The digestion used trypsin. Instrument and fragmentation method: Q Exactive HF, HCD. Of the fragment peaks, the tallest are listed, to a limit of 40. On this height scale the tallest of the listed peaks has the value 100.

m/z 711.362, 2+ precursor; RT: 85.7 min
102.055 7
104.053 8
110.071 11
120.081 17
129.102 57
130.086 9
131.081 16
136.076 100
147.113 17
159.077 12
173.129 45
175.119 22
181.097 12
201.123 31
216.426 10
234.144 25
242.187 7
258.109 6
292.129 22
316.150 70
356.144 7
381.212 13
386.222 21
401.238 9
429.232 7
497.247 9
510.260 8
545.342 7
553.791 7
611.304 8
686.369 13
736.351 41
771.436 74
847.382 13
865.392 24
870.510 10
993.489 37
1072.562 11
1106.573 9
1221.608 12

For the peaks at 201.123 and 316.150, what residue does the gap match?
Measured gap 115.027 versus residue mass 115.027: a match to aspartate (D).

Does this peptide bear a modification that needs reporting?
Nope.

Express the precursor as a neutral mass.
1420.709 Da = 2 × (m/z − 1.00728).

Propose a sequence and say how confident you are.
SLDIKEPEEFSK
Reliability: very high

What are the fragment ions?
m/z 102.055: imm E
m/z 120.081: imm F
m/z 129.102: y1-18
m/z 130.086: y1-17
m/z 147.113: y1
m/z 173.129: a2
m/z 201.123: b2
m/z 234.144: y2
m/z 242.187: internal IK
m/z 316.150: b3
m/z 356.144: internal EPE
m/z 381.212: y3
m/z 401.238: a4
m/z 429.232: b4
m/z 497.247: y8(2+)
m/z 510.260: y4
m/z 553.791: y9(2+)
m/z 611.304: y10(2+)
m/z 686.369: b6
m/z 736.351: y6
m/z 847.382: y7-18
m/z 865.392: y7
m/z 993.489: y8
m/z 1106.573: y9
m/z 1221.608: y10
Likely interfering peptide: SAYQEYDSDSDVPEELKR (3+), giving b2 159.077, y1 175.119, y4 545.342, y6 771.436, y7 870.510, y9 1072.562